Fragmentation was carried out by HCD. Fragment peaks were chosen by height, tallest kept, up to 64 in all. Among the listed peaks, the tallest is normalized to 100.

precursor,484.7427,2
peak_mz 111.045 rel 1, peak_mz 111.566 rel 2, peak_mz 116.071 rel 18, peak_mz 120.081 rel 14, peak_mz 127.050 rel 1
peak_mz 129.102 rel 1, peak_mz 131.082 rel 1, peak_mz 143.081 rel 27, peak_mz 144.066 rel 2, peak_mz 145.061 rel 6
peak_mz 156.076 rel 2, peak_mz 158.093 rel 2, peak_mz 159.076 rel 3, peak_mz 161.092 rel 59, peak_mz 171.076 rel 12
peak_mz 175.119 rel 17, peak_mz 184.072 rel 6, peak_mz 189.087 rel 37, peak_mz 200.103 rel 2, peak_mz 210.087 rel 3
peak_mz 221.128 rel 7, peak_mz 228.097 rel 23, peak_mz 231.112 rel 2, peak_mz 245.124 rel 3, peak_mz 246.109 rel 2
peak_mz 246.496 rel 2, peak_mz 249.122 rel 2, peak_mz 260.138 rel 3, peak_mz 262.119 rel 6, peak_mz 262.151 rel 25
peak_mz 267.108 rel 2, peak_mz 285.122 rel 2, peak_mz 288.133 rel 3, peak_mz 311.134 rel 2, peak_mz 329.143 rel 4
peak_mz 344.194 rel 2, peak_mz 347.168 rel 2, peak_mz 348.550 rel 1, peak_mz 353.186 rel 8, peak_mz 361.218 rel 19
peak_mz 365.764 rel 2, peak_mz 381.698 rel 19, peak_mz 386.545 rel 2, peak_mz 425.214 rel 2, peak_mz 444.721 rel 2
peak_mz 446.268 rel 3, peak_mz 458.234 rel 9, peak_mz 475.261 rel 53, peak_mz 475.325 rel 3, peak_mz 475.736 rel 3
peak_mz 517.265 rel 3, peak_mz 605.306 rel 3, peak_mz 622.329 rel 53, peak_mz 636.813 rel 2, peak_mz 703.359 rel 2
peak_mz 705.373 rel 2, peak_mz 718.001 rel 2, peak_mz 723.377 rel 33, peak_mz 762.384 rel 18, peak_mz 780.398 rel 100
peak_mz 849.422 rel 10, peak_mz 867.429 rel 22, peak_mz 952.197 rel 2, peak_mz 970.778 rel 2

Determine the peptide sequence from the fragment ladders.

The 2+ precursor at m/z 484.7427 corresponds to a neutral mass of 967.471 Da.

y series, read from the C-terminus, beginning at water plus a proton (19.018):
y1 175.119: +156.101 = R
y2 262.151: +87.032 = S
y3 361.218: +99.067 = V
y4 475.261: +114.043 = N
y5 622.329: +147.068 = F
y6 723.377: +101.048 = T
y7 780.398: +57.021 = G
y8 867.429: +87.031 = S
Taking the last y ion from MH+ leaves 101.05 = T

b series (read from the N-terminus; start 1.007, a proton):
b2 189.087: +188.080 = possibly G + M, or S + T (order not shown)
b3 246.109: +57.022 = G

The peptide in the match is TSGTFNVSR, at 967.472 Da by calculation.

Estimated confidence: confident, 99%
Ion assignments:
* 175.12 = y(1)
* 262.15 = y(2)
* 361.22 = y(3)
* 475.26 = y(4)
* 622.33 = y(5)
* 723.38 = y(6)
* 780.40 = y(7)
* 867.43 = y(8)
* 189.09 = b(2)
* 246.11 = b(3)
* 158.09 = y(1)-NH3
* 245.12 = y(2)-NH3
* 344.19 = y(3)-NH3
* 458.23 = y(4)-NH3
* 605.31 = y(5)-NH3
* 705.37 = y(6)-H2O
* 353.19 = y(6)-H2O^2+
* 762.38 = y(7)-H2O
* 381.70 = y(7)-H2O^2+
* 849.42 = y(8)-H2O
* 425.21 = y(8)-H2O^2+
* 171.08 = b(2)-H2O
* 228.10 = b(3)-H2O
* 329.14 = b(4)-H2O
* 161.09 = a(2)
* 475.74 = prec-H2O^2+
* 127.05 = int SG-H2O
* 131.08 = int GT-CO
* 145.06 = int SG
* 159.08 = int GT
* 221.13 = int TF-CO
* 231.11 = int TF-H2O
* 249.12 = int TF
* 262.12 = int FN
* 120.08 = Imm-F